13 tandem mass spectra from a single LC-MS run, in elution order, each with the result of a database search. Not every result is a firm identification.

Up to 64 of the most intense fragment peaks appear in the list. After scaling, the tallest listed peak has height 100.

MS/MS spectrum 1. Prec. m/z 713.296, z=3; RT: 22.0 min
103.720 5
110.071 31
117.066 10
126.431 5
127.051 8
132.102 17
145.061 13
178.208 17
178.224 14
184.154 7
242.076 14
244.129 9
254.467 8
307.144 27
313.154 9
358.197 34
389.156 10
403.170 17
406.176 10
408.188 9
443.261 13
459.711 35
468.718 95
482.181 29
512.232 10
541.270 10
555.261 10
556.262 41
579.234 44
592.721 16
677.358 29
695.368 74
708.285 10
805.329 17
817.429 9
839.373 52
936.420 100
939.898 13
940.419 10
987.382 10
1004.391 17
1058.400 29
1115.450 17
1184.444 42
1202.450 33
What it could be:
1. GSDTDSEHSAAGSPPC[Carbamidomethyl]HSPEL (high, 90%)
Marked peaks: 132.102 (y1), 358.197 (y3), 839.373 (y7), 936.420 (y8), 468.718 (y8^2+), 512.232 (y9^2+), 939.898 (y18^2+), 145.061 (b2), 1058.400 (b11), 1202.450 (b13), 459.711 (y8-H2O^2+), 127.051 (b2-H2O), 242.076 (b3-H2O), 1184.444 (b13-H2O), 592.721 (b13-H2O^2+), 117.066 (a2), 313.154 (int(AGSP)), 482.181 (int(PC[Carbamidomethyl]HS)), 579.234 (int(PPC[Carbamidomethyl]HS)), 708.285 (int(PC[Carbamidomethyl]HSPE)), 110.071 (immonium H)

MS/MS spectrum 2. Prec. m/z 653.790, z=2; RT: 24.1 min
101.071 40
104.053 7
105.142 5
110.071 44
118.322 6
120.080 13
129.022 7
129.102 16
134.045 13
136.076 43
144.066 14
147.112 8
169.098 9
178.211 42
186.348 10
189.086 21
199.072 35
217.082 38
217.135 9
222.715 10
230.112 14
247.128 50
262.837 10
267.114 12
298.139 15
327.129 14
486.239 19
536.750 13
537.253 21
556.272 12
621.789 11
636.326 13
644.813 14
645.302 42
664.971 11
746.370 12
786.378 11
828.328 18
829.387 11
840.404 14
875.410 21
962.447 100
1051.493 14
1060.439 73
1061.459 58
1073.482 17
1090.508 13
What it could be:
1. DTQSEDRVELD (very high, 99%)
Marked peaks: 134.045 (y1), 247.128 (y2), 746.370 (y6), 875.410 (y7), 962.447 (y8), 1090.508 (y9), 217.082 (b2), 1060.439 (b9), 1073.482 (y9-NH3), 536.750 (y9-H2O^2+), 537.253 (y9-NH3^2+), 199.072 (b2-H2O), 327.129 (b3-H2O), 189.086 (a2), 230.112 (int(TQ)), 101.071 (immonium Q), 1061.459 (b9 isotope)

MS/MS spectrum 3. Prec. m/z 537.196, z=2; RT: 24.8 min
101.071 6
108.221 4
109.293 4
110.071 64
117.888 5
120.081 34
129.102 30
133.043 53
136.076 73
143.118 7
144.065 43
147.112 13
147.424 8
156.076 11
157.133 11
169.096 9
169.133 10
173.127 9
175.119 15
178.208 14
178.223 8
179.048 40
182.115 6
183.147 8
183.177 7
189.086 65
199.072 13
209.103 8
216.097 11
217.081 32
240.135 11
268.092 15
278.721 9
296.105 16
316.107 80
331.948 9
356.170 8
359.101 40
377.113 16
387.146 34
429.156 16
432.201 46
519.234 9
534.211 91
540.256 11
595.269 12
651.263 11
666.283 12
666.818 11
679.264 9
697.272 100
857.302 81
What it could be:
1. DTC[Carbamidomethyl]YFAHC[Carbamidomethyl] (very high, 99%)
Marked peaks: 179.048 (y1), 316.107 (y2), 387.146 (y3), 534.211 (y4), 697.272 (y5), 857.302 (y6), 429.156 (y6^2+), 217.081 (b2), 377.113 (b3), 199.072 (b2-H2O), 359.101 (b3-H2O), 189.086 (a2), 209.103 (int(AH)), 356.170 (int(FAH)), 519.234 (int(YFAH)), 110.071 (immonium H), 120.081 (immonium F), 133.043 (immonium C(cam)), 136.076 (immonium Y)

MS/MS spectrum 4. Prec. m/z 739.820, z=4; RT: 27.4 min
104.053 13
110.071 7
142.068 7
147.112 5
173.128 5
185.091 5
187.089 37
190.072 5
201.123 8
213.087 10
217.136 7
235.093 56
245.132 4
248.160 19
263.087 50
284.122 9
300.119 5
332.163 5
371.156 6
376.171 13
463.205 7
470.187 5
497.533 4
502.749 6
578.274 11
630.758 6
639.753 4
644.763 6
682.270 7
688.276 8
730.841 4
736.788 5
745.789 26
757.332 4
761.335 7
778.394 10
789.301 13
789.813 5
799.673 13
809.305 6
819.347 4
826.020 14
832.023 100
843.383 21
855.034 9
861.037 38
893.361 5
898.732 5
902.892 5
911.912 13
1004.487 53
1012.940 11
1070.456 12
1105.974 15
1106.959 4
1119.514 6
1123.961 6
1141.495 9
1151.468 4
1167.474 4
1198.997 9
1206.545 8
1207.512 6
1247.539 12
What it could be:
1. MLSPDQ[Deamidated]AADSDHPSSAHSDPESLGGTDTK selected as M+2 (moderate, 70%)
2. MLSPDQAADSDHPSSAHSDPESLGGTDTK selected as M+3 (very low, 20%)
Either deamidation, or the instrument picked a heavier isotope.
Marked peaks for the leading candidate: 147.112 (y1), 248.160 (y2), 578.274 (y6), 778.394 (y8), 1004.487 (y10), 502.749 (y10^2+), 1119.514 (y11), 1206.545 (y12), 843.383 (y17^2+), 911.912 (y18^2+), 1012.940 (y20^2+), 1070.456 (y21^2+), 1105.974 (y22^2+), 1141.495 (y23^2+), 761.335 (y23^3+), 245.132 (b2), 332.163 (b3), 217.136 (a2), 300.119 (int(SPD)), 104.053 (immonium M), 110.071 (immonium H)

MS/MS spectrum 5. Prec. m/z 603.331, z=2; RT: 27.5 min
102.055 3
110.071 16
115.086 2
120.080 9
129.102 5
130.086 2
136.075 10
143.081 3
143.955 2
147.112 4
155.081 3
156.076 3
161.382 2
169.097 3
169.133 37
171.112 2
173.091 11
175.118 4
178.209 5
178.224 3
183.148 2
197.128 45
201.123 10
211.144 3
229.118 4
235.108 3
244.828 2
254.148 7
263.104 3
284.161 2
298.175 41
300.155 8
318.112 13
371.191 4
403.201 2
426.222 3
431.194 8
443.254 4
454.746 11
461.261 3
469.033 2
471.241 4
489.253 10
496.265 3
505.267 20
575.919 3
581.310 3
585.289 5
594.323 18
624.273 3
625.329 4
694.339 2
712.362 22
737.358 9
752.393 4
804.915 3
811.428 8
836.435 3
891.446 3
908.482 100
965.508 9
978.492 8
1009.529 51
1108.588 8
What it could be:
1. PVTPVSTVYSR (very high, 99%)
Marked peaks: 175.118 (y1), 625.329 (y5), 712.362 (y6), 811.428 (y7), 908.482 (y8), 454.746 (y8^2+), 1009.529 (y9), 505.267 (y9^2+), 1108.588 (y10), 197.128 (b2), 298.175 (b3), 496.265 (y9-H2O^2+), 169.133 (a2), 594.323 (precursor-H2O^2+), 201.123 (int(VT)), 284.161 (int(PVS)), 136.075 (immonium Y)

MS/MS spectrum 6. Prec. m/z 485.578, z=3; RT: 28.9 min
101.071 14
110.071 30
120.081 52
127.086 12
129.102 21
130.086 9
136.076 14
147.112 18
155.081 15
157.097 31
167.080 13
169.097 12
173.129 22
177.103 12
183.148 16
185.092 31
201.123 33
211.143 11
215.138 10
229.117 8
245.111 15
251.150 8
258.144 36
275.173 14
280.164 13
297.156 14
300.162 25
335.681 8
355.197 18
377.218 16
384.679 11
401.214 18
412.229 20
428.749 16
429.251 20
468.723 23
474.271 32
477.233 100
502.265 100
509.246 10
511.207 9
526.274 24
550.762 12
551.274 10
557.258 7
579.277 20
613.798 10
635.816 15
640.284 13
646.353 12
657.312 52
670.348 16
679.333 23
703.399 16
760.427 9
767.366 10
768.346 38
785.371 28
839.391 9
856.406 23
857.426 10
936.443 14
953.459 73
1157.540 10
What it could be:
1. PSLGFPAQMNHQK (very high, 99%)
Marked peaks: 147.112 (y1), 275.173 (y2), 412.229 (y3), 526.274 (y4), 657.312 (y5), 785.371 (y6), 856.406 (y7), 953.459 (y8), 477.233 (y8^2+), 550.762 (y9^2+), 1157.540 (y10), 579.277 (y10^2+), 635.816 (y11^2+), 679.333 (y12^2+), 185.092 (b2), 355.197 (b4), 502.265 (b5), 670.348 (b7), 129.102 (y1-H2O), 130.086 (y1-NH3), 258.144 (y2-NH3), 509.246 (y4-NH3), 640.284 (y5-NH3), 768.346 (y6-NH3), 384.679 (y6-NH3^2+), 839.391 (y7-NH3), 936.443 (y8-NH3), 468.723 (y8-NH3^2+), 167.080 (b2-H2O), 280.164 (b3-H2O), 157.097 (a2), 474.271 (a5), 169.097 (int(PA)), 173.129 (int(SL-CO)), 201.123 (int(SL)), 297.156 (int(PAQ)), 511.207 (int(QMNH)), 101.071 (immonium Q), 110.071 (immonium H), 120.081 (immonium F), 551.274 (y9^2+ isotope)

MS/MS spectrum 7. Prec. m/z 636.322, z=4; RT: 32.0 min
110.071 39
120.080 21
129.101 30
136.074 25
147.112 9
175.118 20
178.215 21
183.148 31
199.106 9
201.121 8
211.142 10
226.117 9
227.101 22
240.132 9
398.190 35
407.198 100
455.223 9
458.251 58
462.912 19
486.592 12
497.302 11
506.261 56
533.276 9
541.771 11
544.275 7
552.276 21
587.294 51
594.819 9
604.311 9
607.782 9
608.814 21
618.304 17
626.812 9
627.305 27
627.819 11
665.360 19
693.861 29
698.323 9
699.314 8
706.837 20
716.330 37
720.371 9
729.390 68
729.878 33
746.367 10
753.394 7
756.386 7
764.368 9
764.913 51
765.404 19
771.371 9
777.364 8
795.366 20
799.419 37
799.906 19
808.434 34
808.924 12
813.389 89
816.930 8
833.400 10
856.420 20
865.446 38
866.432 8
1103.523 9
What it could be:
1. PLSKAPENEHLLGAASNPEEPWR (very high, 99%)
Marked peaks: 175.118 (y1), 458.251 (y3), 587.294 (y4), 716.330 (y5), 813.389 (y6), 407.198 (y6^2+), 720.371 (y13^2+), 211.142 (b2), 497.302 (b5), 1103.523 (b10), 552.276 (b10^2+), 608.814 (b11^2+), 665.360 (b12^2+), 693.861 (b13^2+), 462.912 (b13^3+), 729.390 (b14^2+), 486.592 (b14^3+), 764.913 (b15^2+), 808.434 (b16^2+), 865.446 (b17^2+), 698.323 (y5-H2O), 699.314 (y5-NH3), 795.366 (y6-H2O), 398.190 (y6-H2O^2+), 455.223 (y7-H2O^2+), 756.386 (b15-NH3^2+), 799.419 (b16-H2O^2+), 799.906 (b16-NH3^2+), 856.420 (b17-H2O^2+), 183.148 (a2), 199.106 (int(PE-CO)), 201.121 (int(LS)), 227.101 (int(PE)), 110.071 (immonium H), 765.404 (b15^2+ isotope), 808.924 (b16^2+ isotope)

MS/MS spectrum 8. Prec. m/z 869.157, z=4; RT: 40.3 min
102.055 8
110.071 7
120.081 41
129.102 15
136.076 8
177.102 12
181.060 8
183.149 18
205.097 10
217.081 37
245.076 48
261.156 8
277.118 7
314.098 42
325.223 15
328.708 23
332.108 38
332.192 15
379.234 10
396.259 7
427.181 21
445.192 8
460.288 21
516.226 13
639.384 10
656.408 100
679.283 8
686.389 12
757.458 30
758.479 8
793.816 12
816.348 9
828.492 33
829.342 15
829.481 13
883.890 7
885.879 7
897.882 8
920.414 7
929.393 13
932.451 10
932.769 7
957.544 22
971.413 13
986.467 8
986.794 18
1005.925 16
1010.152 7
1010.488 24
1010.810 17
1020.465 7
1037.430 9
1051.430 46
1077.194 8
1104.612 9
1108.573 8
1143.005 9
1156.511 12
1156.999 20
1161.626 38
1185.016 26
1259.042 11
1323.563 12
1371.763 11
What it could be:
1. DESLAYIYHC[Carbamidomethyl]QNHYFC[Carbamidomethyl]PIGFEATPVKANK selected as M+1 (high, 90%)
Marked peaks: 261.156 (y2), 332.192 (y3), 460.288 (y4), 656.408 (y6), 328.708 (y6^2+), 757.458 (y7), 379.234 (y7^2+), 828.492 (y8), 957.544 (y9), 1104.612 (y10), 1161.626 (y11), 1371.763 (y13), 686.389 (y13^2+), 986.467 (y24^3+), 1010.152 (y25^3+), 245.076 (b2), 332.108 (b3), 445.192 (b4), 516.226 (b5), 816.348 (b13^2+), 897.882 (b14^2+), 971.413 (b15^2+), 1051.430 (b16^2+), 1156.511 (b18^2+), 1185.016 (b19^2+), 129.102 (y1-H2O), 639.384 (y6-NH3), 314.098 (b3-H2O), 427.181 (b4-H2O), 217.081 (a2), 177.102 (int(GF-CO)), 205.097 (int(GF)), 277.118 (int(FE)), 325.223 (int(PVK)), 396.259 (int(PVKA)), 102.055 (immonium E), 110.071 (immonium H), 120.081 (immonium F), 136.076 (immonium Y), 986.794 (y24^3+ isotope), 1010.488 (y25^3+ isotope), 1010.810 (y25^3+ 2nd isotope), 1156.999 (b18^2+ isotope)

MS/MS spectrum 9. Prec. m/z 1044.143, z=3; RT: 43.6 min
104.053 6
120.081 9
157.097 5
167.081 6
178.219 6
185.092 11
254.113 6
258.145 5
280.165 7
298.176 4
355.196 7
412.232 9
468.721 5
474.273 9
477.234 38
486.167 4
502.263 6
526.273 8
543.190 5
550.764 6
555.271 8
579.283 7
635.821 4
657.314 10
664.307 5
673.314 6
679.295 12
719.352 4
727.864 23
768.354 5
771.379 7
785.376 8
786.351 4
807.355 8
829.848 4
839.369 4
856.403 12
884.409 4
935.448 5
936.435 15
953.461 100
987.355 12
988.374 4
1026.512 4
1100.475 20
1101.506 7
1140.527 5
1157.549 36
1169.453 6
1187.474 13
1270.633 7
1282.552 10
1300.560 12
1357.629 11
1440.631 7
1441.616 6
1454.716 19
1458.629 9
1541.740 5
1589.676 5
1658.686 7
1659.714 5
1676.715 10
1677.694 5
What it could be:
1. C[Pyro-carbamidomethyl]TSPGGSYGHLSIGTMSPSLGFPAQMNHQK (moderate, 65%)
2. other (very low, 35%)
Marked peaks: 412.232 (y3), 526.273 (y4), 657.314 (y5), 785.376 (y6), 856.403 (y7), 953.461 (y8), 477.234 (y8^2+), 550.764 (y9^2+), 1157.549 (y10), 579.283 (y10^2+), 1270.633 (y11), 635.821 (y11^2+), 1454.716 (y13), 727.864 (y13^2+), 1541.740 (y14), 771.379 (y14^2+), 486.167 (b5), 543.190 (b6), 987.355 (b10), 1187.474 (b12), 1300.560 (b13), 679.295 (b14^2+), 1458.629 (b15), 1589.676 (b16), 1676.715 (b17), 258.145 (y2-NH3), 768.354 (y6-NH3), 839.369 (y7-NH3), 936.435 (y8-NH3), 468.721 (y8-NH3^2+), 1140.527 (y10-NH3), 719.352 (y13-NH3^2+), 1169.453 (b12-H2O), 1282.552 (b13-H2O), 1440.631 (b15-H2O), 1658.686 (b17-H2O), 829.848 (b17-H2O^2+), 157.097 (int(SP-CO)), 167.081 (int(SP-H2O)), 185.092 (int(SP)), 280.165 (int(PSL-H2O)), 298.176 (int(PSL)), 355.196 (int(PSLG)), 502.263 (int(PSLGF)), 104.053 (immonium M), 120.081 (immonium F), 988.374 (b10 isotope), 1441.616 (b15-H2O isotope), 1659.714 (b17-H2O isotope), 1677.694 (b17 isotope)

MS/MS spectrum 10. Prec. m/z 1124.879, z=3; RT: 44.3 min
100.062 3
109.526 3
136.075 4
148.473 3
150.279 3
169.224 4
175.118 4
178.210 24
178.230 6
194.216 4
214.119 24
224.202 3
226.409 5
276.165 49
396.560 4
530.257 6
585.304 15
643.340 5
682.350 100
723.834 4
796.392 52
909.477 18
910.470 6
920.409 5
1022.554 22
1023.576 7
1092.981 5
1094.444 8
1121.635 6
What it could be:
1. VNLGYLQDEM[Oxidation]NDHQNTLSYVLINPPPDTR (high, 90%)
Marked peaks: 175.118 (y1), 276.165 (y2), 585.304 (y5), 682.350 (y6), 796.392 (y7), 909.477 (y8), 1022.554 (y9), 1121.635 (y10), 214.119 (b2), 530.257 (b5-NH3), 643.340 (b6-NH3), 136.075 (immonium Y), 910.470 (y8 isotope)

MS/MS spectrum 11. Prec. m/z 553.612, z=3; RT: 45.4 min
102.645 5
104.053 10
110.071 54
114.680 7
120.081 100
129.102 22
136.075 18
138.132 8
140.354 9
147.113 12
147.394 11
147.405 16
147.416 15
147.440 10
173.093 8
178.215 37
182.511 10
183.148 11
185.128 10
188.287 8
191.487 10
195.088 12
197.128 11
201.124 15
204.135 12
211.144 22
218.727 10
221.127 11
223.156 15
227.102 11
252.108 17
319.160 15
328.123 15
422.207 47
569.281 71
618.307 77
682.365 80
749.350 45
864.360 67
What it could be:
1. NHVAFLLDMGELDGK (very high, 99%)
Marked peaks: 147.113 (y1), 204.135 (y2), 319.160 (y3), 618.307 (y6), 749.350 (y7), 252.108 (b2), 569.281 (b5), 682.365 (b6), 129.102 (y1-H2O), 104.053 (immonium M), 110.071 (immonium H), 120.081 (immonium F)

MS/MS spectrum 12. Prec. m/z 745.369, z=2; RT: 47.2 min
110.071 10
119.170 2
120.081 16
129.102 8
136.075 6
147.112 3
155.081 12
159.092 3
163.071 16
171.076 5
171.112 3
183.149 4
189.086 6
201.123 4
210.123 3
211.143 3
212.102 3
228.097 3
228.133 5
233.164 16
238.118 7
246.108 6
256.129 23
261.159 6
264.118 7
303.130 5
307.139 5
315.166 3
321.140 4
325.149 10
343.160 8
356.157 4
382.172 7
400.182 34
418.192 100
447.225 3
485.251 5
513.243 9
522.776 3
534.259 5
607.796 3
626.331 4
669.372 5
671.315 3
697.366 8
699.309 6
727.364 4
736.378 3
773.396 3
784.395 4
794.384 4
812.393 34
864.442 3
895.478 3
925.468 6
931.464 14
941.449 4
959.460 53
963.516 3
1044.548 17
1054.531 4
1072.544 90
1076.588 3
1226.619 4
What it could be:
1. FLGELHDFIPGTSG (very high, 99%)
Marked peaks: 163.071 (y2), 264.118 (y3), 321.140 (y4), 418.192 (y5), 261.159 (b2), 447.225 (b4), 697.366 (b6), 812.393 (b7), 959.460 (b8), 1072.544 (b9), 1226.619 (b11), 246.108 (y3-H2O), 303.130 (y4-H2O), 400.182 (y5-H2O), 794.384 (b7-H2O), 941.449 (b8-H2O), 1054.531 (b9-H2O), 233.164 (a2), 669.372 (a6), 784.395 (a7), 931.464 (a8), 1044.548 (a9), 155.081 (int(PG)), 171.076 (int(TS-H2O)), 171.112 (int(LG)), 183.149 (int(IP-CO)), 189.086 (int(TS)), 211.143 (int(IP)), 238.118 (int(PGT-H2O)), 256.129 (int(PGT)), 343.160 (int(PGTS)), 513.243 (int(LHDF)), 110.071 (immonium H), 120.081 (immonium F)

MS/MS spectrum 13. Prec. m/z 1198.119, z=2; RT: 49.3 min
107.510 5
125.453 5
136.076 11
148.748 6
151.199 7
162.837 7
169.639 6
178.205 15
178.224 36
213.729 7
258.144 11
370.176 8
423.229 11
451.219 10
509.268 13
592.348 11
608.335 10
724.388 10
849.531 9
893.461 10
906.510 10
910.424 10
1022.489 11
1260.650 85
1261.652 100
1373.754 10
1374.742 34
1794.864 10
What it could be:
1. LSSYLTEDILPEQGLQVSFQK (high, 90%)
Marked peaks: 509.268 (y4), 608.335 (y5), 906.510 (y8), 1260.650 (y11), 1373.754 (y12), 451.219 (b4), 1022.489 (b9), 258.144 (y2-NH3), 136.076 (immonium Y), 1261.652 (y11 isotope)

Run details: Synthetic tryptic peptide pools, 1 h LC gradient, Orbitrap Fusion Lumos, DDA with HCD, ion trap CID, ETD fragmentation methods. Recorded for this sample: run type: standard; material: synthetic tryptic peptide pool. Precursors were fragmented using HCD. Sample: chemically synthesised peptides.